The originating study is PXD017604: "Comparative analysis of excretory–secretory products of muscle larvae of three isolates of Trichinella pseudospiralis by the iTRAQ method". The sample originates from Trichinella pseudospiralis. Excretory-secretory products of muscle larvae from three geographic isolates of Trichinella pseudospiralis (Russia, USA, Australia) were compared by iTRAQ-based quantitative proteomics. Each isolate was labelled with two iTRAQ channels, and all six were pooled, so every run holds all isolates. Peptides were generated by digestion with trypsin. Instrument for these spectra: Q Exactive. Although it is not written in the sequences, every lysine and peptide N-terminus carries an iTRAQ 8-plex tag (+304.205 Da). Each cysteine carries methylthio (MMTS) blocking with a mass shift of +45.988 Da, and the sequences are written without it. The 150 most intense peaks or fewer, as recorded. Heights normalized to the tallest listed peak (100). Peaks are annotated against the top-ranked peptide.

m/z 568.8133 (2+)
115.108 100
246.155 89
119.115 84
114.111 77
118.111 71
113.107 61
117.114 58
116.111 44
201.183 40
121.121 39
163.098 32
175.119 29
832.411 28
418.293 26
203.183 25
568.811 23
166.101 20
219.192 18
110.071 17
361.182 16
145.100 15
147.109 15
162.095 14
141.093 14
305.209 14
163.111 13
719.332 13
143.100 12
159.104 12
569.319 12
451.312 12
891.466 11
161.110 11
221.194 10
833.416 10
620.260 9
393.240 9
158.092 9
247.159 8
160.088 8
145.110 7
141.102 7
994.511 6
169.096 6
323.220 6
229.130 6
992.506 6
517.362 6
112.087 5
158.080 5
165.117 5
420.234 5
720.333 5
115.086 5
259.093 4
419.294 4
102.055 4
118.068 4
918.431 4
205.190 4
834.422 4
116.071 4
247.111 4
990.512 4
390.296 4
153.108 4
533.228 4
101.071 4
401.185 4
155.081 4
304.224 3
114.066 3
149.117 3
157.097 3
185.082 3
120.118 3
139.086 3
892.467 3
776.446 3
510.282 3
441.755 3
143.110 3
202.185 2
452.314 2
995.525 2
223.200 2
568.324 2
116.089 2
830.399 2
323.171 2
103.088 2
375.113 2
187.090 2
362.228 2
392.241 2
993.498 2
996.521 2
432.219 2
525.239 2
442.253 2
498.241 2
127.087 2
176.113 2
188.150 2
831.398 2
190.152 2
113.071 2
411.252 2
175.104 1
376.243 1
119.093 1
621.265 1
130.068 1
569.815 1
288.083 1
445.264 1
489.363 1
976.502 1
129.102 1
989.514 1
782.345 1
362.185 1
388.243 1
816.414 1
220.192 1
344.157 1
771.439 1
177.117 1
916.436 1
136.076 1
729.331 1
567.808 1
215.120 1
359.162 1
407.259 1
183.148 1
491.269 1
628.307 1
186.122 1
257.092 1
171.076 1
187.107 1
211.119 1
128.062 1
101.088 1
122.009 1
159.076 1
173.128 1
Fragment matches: 175.12 is y1 +R; 246.16 is y2 +A; 361.18 is y3 +D; 533.23 is y5 +GD; 620.26 is y6 +S; 719.33 is y7 +V; 418.29 is b1 +L; 517.36 is b2 +V; 776.45 is b5 +SGD; 891.47 is b6 +D; 158.09 is y1-NH3; 229.13 is y2-NH3; 344.16 is y3-NH3; 390.30 is a1; 489.36 is a2; 568.81 is precursor^2+; 288.08 is internal-GDD; 375.11 is internal-SGDD; 112.09 is Imm-R-NH3; 305.21 is whole tag; 113.11 is reporter ion; 114.11 is reporter ion; 115.11 is reporter ion; 116.11 is reporter ion; 117.11 is reporter ion; 118.11 is reporter ion; 119.12 is reporter ion; 120.12 is reporter ion; 121.12 is reporter ion; 247.16 is y2 iso1; 362.19 is y3 iso1; 419.29 is b1 iso1; 621.27 is y6 iso1; 720.33 is y7 iso1; 892.47 is b6 iso1
Best candidate: LVSGDDAR
Match probability: 0.98
Mods: only the fixed ones
Elemental formula: C40[13C]7H81N14[15N]O17
Calculated mass: 1135.6140 Da
Precursor error: -1.7 ppm
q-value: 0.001
Residues whose order the peaks leave open: G4-D5